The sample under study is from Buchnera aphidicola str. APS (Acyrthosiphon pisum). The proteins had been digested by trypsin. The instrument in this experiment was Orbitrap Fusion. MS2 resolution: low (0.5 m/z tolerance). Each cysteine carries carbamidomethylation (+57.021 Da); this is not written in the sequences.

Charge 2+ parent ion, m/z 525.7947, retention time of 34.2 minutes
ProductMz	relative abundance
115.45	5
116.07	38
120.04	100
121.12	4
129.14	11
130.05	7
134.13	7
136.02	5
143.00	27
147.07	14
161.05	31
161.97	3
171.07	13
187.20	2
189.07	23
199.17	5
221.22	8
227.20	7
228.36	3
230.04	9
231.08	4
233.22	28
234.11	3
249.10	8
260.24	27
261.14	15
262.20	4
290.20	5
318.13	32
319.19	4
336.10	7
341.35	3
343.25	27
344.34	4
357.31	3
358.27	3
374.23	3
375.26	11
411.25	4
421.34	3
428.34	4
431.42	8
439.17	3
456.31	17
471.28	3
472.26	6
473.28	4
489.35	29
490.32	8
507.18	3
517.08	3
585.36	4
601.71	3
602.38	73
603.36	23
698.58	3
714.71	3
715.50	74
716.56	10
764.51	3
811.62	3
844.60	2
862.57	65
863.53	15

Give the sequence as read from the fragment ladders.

The precursor ion at m/z 525.7947 carries charge 2+, so its neutral mass is 1049.575 Da.

For the y series, read from the C-terminus and start from water plus a proton (19.018):
y1 147.07: +128.05 = K/Q
y2 260.24: +113.17 = L/I
y3 375.26: +115.02 = D
y4 489.35: +114.09 = N
y5 602.38: +113.03 = L/I
y6 715.50: +113.12 = L/I
y7 862.57: +147.07 = F
Last y ion to whole peptide (MH+): 188.01 = possibly G + M, or S + T (order not shown)

Beginning at a proton (1.007), read the b ions from the N-terminus:
b2 189.07: +188.06 = possibly G + M, or S + T (order not shown)
b3 336.10: +147.03 = F

Combined: [188.06 Da]FLLNDL(K/Q). These steps give only the mass of each gap. Read L as L or I.

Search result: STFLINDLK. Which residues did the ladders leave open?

188.06 Da is ST, whose residues add up to 188.080.
Calculated mass 1049.576 Da; observed 1049.575 Da.

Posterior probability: 0.99
Fragment assignments: imm. F at 120.04 | y6 at 715.50 | y5 at 602.38 | y7 at 862.57 | b3-H2O at 318.13 | a2 at 161.05 | y4 at 489.35 | y2 at 260.24 | y5 M+1 at 603.36 | b2 at 189.07 | y7 M+1 at 863.53 | y1 at 147.07 | b2-H2O at 171.07 | y1-H2O at 129.14 | y3 at 375.26 | y6 M+1 at 716.56 | y4 M+1 at 490.32 | b3 at 336.10 | y4-NH3 at 472.26 | y5-NH3 at 585.36 | y4-H2O at 471.28 | y3-H2O at 357.31 | y7-H2O at 844.60